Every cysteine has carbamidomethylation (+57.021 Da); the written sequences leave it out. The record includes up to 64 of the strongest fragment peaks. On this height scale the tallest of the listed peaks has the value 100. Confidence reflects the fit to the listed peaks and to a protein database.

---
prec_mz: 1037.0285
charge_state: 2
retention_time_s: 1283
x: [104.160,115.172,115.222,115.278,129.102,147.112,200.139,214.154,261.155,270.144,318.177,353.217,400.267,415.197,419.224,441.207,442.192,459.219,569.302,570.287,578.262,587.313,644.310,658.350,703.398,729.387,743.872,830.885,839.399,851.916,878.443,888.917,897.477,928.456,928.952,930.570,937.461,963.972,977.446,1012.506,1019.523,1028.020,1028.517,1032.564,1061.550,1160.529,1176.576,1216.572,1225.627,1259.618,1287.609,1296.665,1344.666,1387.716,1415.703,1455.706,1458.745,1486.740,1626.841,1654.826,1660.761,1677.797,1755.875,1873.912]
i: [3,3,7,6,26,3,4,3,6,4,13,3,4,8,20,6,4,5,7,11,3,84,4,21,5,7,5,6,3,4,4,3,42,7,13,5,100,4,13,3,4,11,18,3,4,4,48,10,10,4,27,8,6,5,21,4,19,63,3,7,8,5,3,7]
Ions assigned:
ion	m/z
y1+ +K	147.112
y2+ +N	261.155
y3+ +G	318.177
y4+ +T	419.224
y6+ +PA	587.313
y7+ +A	658.350
y8+ +A	729.387
y10+ +PA	897.477
y11+ +D	1012.506
y13+ +GR	1225.627
y14+ +A	1296.665
y16+ +W[Dioxidation]Y	1677.797
y16++	839.399
y18+ +PV	1873.912
y18++	937.461
b2+ +AK	200.139
b9+	1061.550
b10+ +D	1176.576
b12+ +PA	1344.666
b13+ +A	1415.703
b14+ +A	1486.740
b14++	743.872
b16+ +PA	1654.826
b17+ +T	1755.875
b17++	878.443
b19++ +GN	963.972
y1-H2O+	129.102
y6-H2O+	569.302
y6-NH3+	570.287
y16-NH3+	1660.761
y16-NH3++	830.885
y18-H2O++	928.456
y18-NH3++	928.952
a13+	1387.716
a14+	1458.745
a16+	1626.841
prec-H2O++	1028.020
prec-NH3++	1028.517
int. PAT	270.144
int. PVW[Dioxidation]	415.197
int. PATGN	441.207
int. PVW[Dioxidation]Y	578.262
Sequences that fit: {"AKPVW[Dioxidation]YAGRDPAAAPATGNK": "fairly confident, 90%"}
Modified residues: dioxidation on W5
Chemical formula: C92H141N27O28
Explained intensity: 83%
Bond coverage: 13 of 19
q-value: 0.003
Species: Homo sapiens
Neutral mass: 2072.042 Da
Order taken from the database: A1-K2, P3-V4, W5-Y6, G8-R9, P11-A12, P15-A16

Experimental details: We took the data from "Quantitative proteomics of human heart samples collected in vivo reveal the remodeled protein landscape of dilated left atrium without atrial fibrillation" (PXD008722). Origin (species): Homo sapiens. Deep label-free proteomics of cardiac biopsies taken during mitral valve surgery from patients with mitral valve regurgitation and dilated left atrium but no atrial fibrillation, comparing right atrium, left atrium and left ventricle. These runs cover only right atrial biopsies from three individuals, each pre-fractionated into 12 high-pH fractions. The proteins underwent trypsin digestion. Acquisition: HCD on Q Exactive.